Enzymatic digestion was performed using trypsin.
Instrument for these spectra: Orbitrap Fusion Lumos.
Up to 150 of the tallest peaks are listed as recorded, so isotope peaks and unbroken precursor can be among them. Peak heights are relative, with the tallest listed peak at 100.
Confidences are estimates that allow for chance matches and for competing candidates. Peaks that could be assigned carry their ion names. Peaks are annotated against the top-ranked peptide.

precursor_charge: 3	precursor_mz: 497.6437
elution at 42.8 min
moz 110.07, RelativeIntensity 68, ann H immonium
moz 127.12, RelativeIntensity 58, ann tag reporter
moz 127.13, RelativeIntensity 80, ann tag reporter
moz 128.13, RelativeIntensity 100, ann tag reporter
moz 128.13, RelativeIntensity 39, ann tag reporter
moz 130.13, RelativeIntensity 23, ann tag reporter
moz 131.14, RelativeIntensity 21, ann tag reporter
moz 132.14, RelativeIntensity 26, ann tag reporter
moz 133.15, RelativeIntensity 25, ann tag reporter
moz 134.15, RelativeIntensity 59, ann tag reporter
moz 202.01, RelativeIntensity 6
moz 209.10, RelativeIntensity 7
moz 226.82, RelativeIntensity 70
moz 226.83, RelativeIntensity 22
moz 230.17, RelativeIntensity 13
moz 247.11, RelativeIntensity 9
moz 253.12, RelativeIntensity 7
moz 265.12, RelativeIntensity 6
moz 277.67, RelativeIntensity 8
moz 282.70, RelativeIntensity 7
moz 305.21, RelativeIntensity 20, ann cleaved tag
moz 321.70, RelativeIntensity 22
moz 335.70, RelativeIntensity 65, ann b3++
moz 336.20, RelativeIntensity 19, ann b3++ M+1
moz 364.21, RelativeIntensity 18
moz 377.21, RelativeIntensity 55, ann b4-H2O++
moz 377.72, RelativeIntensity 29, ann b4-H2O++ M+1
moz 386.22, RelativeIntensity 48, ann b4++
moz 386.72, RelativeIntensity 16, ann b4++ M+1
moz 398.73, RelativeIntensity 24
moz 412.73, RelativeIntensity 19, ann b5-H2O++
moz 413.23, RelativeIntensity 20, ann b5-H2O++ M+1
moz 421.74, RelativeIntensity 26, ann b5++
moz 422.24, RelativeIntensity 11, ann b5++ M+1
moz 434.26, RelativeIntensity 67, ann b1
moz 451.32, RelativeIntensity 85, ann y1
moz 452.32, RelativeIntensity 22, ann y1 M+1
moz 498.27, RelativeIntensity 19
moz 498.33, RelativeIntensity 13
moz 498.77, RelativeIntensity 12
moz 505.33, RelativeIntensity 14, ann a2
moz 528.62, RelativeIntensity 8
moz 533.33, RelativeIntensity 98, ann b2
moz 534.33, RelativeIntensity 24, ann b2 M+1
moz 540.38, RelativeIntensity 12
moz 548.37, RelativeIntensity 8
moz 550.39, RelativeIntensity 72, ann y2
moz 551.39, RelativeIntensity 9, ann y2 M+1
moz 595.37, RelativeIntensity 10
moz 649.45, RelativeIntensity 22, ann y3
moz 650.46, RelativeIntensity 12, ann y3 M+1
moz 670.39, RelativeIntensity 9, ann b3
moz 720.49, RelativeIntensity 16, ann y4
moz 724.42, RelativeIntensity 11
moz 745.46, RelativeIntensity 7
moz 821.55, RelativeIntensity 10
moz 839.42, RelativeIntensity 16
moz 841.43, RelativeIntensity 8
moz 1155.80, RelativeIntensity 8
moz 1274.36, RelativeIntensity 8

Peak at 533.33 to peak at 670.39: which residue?
Difference 137.06, in line with histidine (H) (residue mass 137.06).

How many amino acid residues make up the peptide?
8 amino acid residues.

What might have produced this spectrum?
(tmtpro)-EVHTAVVK(tmtpro)
Estimated confidence: 99%
Other contenders: nothing close

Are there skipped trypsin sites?
No.